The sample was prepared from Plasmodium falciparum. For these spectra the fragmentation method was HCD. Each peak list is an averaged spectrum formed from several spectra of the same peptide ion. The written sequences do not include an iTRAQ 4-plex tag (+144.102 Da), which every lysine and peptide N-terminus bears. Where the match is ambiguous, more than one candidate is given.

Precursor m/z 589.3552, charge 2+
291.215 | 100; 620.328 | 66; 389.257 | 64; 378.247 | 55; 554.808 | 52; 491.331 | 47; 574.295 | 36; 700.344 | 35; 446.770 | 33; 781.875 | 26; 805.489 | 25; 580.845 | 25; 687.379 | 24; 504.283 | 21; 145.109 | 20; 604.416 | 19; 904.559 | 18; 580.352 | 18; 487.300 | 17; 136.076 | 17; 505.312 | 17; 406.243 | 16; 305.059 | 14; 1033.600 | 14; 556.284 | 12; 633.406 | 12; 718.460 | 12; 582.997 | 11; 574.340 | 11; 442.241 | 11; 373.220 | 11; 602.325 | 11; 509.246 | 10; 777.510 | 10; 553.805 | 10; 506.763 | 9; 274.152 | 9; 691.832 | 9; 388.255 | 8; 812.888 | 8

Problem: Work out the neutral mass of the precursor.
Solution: Take the m/z, subtract 1.00728, multiply what remains by 2, and you get 1176.696 Da.

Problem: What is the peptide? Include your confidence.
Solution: EVSNIISK (confident)

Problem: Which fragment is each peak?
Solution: y1 (291.22), y2 (378.25), y3 (491.33), y4 (604.42), y5 (718.46), y6 (805.49), y7 (904.56), b1 (274.15), b2 (373.22), b4 (574.30), b5 (687.38), b3-H2O (442.24), b4-H2O (556.28), precursor-H2O++ (580.35), precursor-NH3++ (580.85), tag ion (145.11)

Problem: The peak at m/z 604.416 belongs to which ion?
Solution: m/z 604.416, ion y4, the last 4 residues (IISK), charge 1+.

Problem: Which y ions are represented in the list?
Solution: y1, y2, y3, y4, y5, y6 and y7.

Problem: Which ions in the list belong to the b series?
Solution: b1, b2, b4 and b5.